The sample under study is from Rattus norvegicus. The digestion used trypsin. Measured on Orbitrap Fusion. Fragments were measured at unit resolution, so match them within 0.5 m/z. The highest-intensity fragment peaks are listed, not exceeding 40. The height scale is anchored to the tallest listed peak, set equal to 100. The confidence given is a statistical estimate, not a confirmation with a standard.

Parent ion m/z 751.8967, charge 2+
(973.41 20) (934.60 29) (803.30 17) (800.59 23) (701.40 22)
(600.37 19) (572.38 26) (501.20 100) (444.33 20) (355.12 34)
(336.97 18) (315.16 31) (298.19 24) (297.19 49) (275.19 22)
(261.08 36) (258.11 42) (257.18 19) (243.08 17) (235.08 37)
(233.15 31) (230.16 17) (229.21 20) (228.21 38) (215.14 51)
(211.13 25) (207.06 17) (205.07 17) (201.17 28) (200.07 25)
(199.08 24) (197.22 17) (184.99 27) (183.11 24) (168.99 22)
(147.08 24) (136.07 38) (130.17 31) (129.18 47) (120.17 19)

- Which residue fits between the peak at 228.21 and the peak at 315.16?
  For a gap of 86.95, the match is serine (S), with residue mass 87.03.

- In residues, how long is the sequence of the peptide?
  Length: 13 residues.

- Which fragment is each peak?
  y1	147.08
y2	275.19
y4	501.20
y5	572.38
y6	701.40
y7	800.59
b2	228.21
b3	315.16
y1-H2O	129.18
y2-H2O	257.18
b2-NH3	211.13
b3-H2O	297.19
b4-H2O	444.33
a2	200.07
imm F	120.17

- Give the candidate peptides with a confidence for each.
  LNSFIQVEAPEQK
Reliability: secure

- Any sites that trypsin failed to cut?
  Missed sites: 0.

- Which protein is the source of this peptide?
  Adenomatous polyposis coli protein (Apc, P70478), residues 2721 to 2733.